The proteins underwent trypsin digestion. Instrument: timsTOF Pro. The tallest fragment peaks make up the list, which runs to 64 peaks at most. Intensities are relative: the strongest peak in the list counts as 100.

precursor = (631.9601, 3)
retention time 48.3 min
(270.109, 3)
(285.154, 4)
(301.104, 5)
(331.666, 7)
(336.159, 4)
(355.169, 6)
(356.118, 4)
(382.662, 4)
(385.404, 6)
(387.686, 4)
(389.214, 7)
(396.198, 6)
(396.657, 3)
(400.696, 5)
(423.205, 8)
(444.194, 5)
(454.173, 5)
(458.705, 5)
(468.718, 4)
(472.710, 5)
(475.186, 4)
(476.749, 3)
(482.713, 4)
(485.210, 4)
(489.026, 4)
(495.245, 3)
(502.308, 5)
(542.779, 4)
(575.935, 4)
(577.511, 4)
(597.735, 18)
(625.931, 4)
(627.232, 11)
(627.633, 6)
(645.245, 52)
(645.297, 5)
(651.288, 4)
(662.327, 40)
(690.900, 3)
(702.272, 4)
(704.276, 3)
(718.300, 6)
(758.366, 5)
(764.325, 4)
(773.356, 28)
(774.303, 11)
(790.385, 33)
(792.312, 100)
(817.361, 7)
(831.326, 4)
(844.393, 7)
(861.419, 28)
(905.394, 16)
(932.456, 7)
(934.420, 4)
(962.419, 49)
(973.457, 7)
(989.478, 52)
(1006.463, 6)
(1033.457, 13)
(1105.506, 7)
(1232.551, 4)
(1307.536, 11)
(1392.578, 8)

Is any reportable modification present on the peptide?
Yes, it is modified: carbamidomethylation on C12.

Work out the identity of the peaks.
389.214 = y(3) +NQK | 662.327 = y(5) +C[Carbamidomethyl]L | 331.666 = y(5)²⁺ | 790.385 = y(6) +Q | 861.419 = y(7) +A | 932.456 = y(8) +A | 989.478 = y(9) +G | 495.245 = y(9)²⁺ | 645.245 = b(5) | 792.312 = b(6) +F | 396.657 = b(6)²⁺ | 905.394 = b(7) +L | 962.419 = b(8) +G | 1033.457 = b(9) +A | 1232.551 = b(11) +AQ | 1392.578 = b(12) +C[Carbamidomethyl] | 645.297 = y(5)-NH3 | 773.356 = y(6)-NH3 | 844.393 = y(7)-NH3 | 627.232 = b(5)-H2O | 774.303 = b(6)-H2O | 444.194 = b(7)-H2O²⁺ | 472.710 = b(8)-H2O²⁺ | 934.420 = a(8)

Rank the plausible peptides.
ERDEDFLGAAQC[Carbamidomethyl]LNQK
Est. probability: 0.99

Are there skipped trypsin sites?
The enzyme failed to cut after R2, giving a count of 1.

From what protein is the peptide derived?
trypsin (LOC113065792, A0A6P6M8T2, Carassius auratus), residues 113 to 128; number of other genes with the same peptide: 1.

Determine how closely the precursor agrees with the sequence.
Expected m/z 631.9635; deviation -5.4 ppm.